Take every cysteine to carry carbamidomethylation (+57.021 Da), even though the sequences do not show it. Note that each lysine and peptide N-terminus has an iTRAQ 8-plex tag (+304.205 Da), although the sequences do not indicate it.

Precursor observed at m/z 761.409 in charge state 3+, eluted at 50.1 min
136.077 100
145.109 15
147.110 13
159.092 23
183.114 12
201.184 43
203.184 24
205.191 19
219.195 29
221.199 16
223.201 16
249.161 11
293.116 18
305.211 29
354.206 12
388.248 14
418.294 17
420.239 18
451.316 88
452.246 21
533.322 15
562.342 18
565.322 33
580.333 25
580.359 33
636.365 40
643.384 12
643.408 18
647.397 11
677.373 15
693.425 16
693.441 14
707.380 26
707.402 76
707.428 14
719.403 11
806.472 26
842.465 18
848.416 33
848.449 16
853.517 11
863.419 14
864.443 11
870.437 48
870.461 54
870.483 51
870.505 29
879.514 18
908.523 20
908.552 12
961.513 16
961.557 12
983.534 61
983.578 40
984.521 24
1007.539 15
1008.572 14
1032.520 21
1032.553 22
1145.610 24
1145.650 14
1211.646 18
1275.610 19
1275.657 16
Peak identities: 451.316 y1 | 580.359 y2 | 693.441 y3 | 908.523 y5 | 452.246 b1 | 565.322 b2 | 636.365 b3 | 707.402 b4 | 870.461 b5 | 983.534 b6 | 1275.657 b8 | 562.342 y2-18 | 643.408 b4-64 | 1211.646 b8-64 | 842.465 a5 | 136.077 immonium Y | 305.211 tag ion
Sequences that fit:
1. M[+15.9949]LAAYLYEVSQLEK	high, 90%
Chemical formula: C90[13C]14H168N22[15N]2O30S; Calculated monoisotopic mass: 2281.2489 Da; Share of listed intensity explained: 41%; Source protein: Cytosolic non-specific dipeptidase (CNDP2, A0ABI7X4T6); Species: Felis catus; Order not fixed by the main ion series: Y7-E8, S10-Q11

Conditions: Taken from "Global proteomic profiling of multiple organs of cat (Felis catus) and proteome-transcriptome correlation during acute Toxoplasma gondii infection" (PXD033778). Species: Felis catus. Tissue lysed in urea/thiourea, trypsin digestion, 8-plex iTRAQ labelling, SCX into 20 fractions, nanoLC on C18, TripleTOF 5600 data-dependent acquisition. Proteins were digested with trypsin. The peptides were measured on TripleTOF 5600.